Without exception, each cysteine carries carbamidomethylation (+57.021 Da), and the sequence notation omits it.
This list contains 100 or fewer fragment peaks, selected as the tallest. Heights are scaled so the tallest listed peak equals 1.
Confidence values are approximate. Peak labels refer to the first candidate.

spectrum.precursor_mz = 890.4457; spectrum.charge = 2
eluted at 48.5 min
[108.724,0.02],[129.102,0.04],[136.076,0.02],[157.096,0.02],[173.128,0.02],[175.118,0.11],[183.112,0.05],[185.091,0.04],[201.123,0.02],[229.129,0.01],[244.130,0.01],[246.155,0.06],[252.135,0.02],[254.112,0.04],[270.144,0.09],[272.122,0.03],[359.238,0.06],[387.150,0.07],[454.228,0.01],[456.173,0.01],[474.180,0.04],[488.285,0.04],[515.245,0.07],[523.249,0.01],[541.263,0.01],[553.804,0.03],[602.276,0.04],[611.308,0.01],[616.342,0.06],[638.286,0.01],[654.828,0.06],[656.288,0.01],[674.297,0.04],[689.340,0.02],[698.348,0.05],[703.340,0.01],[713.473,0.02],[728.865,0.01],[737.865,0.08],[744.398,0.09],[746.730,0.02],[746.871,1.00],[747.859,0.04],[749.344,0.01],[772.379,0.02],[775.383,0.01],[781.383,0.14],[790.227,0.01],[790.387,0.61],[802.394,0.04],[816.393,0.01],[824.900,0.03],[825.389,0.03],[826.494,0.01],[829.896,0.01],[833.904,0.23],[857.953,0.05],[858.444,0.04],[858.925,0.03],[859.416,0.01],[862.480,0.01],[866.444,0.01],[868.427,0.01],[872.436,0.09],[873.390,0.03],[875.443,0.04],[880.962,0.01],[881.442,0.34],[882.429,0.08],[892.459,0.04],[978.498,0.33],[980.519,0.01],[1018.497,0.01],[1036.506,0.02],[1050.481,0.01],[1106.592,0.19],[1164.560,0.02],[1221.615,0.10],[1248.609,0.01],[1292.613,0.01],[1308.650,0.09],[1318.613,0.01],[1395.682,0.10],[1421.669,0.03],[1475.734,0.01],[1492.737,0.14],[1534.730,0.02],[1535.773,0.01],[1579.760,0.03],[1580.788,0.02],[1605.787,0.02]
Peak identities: 175.118: y(1); 246.155: y(2); 359.238: y(3); 488.285: y(4); 616.342: y(5); 744.398: y(6); 978.498: y(8); 1106.592: y(9); 553.804: y(9)++; 1221.615: y(10); 611.308: y(10)++; 1308.650: y(11); 654.828: y(11)++; 1395.682: y(12); 698.348: y(12)++; 1492.737: y(13); 746.871: y(13)++; 1579.760: y(14); 790.387: y(14)++; 833.904: y(15)++; 201.123: b(2); 674.297: b(7); 802.394: b(8); 1164.560: b(11); 1292.613: b(12); 1534.730: b(14); 1605.787: b(15); 229.129: y(2)-NH3; 689.340: y(12)-H2O++; 737.865: y(13)-H2O++; 781.383: y(14)-H2O++; 824.900: y(15)-H2O++; 825.389: y(15)-NH3++; 183.112: b(2)-H2O; 270.144: b(3)-H2O; 454.228: b(5)-H2O; 541.263: b(6)-H2O; 656.288: b(7)-H2O; 638.286: b(12)-NH3++; 173.128: a(2); 881.442: prec-H2O++; 157.096: internal SP-CO; 185.091: internal SP; 244.130: internal DK; 254.112: internal SSP-H2O; 272.122: internal SSP; 387.150: internal PSSD; 515.245: internal PSSDK; 602.276: internal PSSDKS
Peptide matches:
- LSSPSSDKSFQQEIAR - 0.99
PTMs: none | Elemental formula: C75H122N22O28 | Mass error: -1.7 ppm | Matched intensity: 83% | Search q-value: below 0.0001 | Measured neutral mass: 1778.877 Da

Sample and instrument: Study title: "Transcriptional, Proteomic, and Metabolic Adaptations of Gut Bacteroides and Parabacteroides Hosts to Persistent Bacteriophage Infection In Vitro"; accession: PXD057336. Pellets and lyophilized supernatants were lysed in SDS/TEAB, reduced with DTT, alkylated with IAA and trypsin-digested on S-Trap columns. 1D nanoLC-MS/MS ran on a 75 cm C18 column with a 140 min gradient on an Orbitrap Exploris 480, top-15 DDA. Protein cleavage by trypsin. The spectra come from Orbitrap Exploris 480, and fragmentation was by HCD.